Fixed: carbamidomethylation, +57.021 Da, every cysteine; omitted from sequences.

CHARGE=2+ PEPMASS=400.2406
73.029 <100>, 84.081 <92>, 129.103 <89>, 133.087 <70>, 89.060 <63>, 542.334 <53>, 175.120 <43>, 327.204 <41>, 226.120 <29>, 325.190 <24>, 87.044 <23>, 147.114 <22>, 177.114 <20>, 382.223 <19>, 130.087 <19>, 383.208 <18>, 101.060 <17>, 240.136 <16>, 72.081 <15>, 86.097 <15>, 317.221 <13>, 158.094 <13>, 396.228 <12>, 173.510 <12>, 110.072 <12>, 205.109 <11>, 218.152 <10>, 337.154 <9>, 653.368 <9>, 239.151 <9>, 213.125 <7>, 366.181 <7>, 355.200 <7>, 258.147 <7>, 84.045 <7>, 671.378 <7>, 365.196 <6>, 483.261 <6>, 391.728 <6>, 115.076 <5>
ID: KEPQVAK 0.99
Modifications: none
Precursor error: +8.4 ppm
Explained intensity: 47%
Cleavages seen: 6 of 6
From protein: V-type proton ATPase catalytic subunit A (VMA1, P17255)
Species: Saccharomyces cerevisiae
Neutral mass: 798.467 Da
Order not fixed by the main ion series: none
Ion assignments:
  72.081 immonium V
  84.045 immonium E-H2O
  84.081 immonium K-NH3
  129.103 y1-H2O
  130.087 y1-NH3
  147.114 y1
  218.152 y2
  240.136 b2-H2O
  258.147 b2
  317.221 y3
  325.190 int PQV
  327.204 a3
  355.200 b3
  391.728 precursor-NH3²⁺
  396.228 int PQVA
  483.261 b4
  542.334 y5
  653.368 b6
  671.378 y6

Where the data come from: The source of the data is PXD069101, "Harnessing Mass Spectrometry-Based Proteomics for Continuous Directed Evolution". Sample species: Saccharomyces cerevisiae. Recorded for this sample: method: nano C18 LC, Orbitrap Fusion DDA, label-free. The digest was prepared with trypsin. Fragmented using HCD.